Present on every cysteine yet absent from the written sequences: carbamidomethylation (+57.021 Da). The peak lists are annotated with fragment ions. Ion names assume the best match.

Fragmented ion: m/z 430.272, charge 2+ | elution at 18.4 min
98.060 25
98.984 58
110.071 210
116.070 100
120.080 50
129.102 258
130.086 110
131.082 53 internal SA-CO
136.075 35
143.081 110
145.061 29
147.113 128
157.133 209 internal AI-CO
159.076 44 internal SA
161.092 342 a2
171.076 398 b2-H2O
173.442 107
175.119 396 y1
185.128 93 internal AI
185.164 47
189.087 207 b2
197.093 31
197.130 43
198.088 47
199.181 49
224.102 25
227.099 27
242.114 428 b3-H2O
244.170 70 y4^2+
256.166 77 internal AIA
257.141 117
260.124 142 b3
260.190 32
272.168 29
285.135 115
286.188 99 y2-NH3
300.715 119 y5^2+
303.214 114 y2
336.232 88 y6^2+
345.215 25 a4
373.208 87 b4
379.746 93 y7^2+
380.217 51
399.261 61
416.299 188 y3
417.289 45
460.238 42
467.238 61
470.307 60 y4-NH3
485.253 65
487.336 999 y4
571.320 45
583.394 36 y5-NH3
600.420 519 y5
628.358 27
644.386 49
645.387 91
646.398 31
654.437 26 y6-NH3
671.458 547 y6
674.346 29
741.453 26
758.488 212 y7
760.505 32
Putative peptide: TSAIAIKR, probability 0.99
Modified residues: none; Chemical formula: C37H70N12O11; Theoretical neutral mass: 858.5287 Da; Cleavages seen: 7 of 7; Source protein: Putative isocitrate dehydrogenase, NAD-dependent (icd, D5RBR5); Location: 135-142; Taxon: Fusobacterium nucleatum; Order not fixed by the main ion series: none

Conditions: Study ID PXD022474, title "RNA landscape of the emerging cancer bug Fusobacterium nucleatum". Material from Fusobacterium nucleatum subsp. nucleatum ATCC 23726 was analysed. Sample details: strain: ATCC 23726. enzyme=trypsin. The peptide ions were fragmented by HCD; the mass spectrometer was Orbitrap Fusion.